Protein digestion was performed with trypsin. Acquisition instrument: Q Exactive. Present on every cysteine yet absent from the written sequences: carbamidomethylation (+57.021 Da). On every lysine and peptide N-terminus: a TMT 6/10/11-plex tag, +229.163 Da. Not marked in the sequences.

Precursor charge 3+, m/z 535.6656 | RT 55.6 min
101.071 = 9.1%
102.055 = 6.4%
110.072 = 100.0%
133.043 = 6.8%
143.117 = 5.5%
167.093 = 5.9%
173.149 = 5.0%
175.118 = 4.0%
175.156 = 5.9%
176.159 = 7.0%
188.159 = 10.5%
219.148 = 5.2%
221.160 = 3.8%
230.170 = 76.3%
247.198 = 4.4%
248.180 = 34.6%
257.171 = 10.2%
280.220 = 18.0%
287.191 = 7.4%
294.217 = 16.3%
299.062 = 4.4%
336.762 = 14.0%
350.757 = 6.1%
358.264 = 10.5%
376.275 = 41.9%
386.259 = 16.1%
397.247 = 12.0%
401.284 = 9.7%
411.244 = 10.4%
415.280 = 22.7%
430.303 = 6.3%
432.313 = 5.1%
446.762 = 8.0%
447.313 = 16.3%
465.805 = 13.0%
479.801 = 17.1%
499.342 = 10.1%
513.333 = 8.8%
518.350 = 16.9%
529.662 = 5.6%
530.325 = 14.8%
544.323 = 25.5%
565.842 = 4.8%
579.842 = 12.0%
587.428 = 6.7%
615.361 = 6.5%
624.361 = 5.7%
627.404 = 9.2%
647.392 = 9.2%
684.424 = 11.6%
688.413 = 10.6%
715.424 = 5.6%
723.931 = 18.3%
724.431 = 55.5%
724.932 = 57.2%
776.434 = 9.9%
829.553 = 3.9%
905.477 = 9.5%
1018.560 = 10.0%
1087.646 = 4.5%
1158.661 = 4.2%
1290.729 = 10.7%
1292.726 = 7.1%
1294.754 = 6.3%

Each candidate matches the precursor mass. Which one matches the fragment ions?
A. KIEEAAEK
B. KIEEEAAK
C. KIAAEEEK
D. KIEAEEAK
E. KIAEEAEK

B fits best. The matched b and y ions number 12 for A, 17 for B, 7 for C, 13 for D and 7 for E.

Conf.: very strong
Labelled peaks:
230.170 intact tag
376.275 y1+
544.323 b5++
415.280 b3++
479.801 b4++
518.350 y3+
447.313 y2+
294.217 b1++
579.842 b6++
358.264 y1-H2O+
1018.560 y7+
776.434 y5+
905.477 y6+
647.392 y4+
587.428 b1+
615.361 b7++
102.055 Imm-E
350.757 b2++
529.662 p-H2O+++
1087.646 b5+
829.553 b3+